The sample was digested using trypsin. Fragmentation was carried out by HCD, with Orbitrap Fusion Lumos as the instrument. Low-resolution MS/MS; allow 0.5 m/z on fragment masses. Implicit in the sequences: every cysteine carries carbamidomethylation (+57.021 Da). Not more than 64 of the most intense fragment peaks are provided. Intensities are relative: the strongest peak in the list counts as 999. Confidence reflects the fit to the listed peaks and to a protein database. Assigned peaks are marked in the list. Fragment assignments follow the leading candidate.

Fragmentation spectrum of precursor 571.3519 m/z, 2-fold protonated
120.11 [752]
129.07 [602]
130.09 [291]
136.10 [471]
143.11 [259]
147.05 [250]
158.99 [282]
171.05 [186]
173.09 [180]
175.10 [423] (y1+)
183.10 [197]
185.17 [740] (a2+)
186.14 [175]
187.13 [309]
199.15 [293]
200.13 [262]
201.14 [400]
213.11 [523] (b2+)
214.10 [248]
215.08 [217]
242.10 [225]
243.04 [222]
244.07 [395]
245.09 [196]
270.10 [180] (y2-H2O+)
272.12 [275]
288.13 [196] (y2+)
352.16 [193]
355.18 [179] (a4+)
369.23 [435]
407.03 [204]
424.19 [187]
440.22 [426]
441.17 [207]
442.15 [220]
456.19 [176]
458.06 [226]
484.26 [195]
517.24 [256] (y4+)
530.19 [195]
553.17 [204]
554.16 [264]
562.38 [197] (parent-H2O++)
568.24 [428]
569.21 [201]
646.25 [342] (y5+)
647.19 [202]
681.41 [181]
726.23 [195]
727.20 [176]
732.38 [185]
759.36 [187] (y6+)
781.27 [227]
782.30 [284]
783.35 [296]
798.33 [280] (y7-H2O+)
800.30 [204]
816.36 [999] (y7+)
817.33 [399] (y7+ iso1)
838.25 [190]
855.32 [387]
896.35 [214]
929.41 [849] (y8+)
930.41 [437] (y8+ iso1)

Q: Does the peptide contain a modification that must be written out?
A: No modification to report.

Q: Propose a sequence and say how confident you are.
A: {"VLLGLETQIR": "99%"}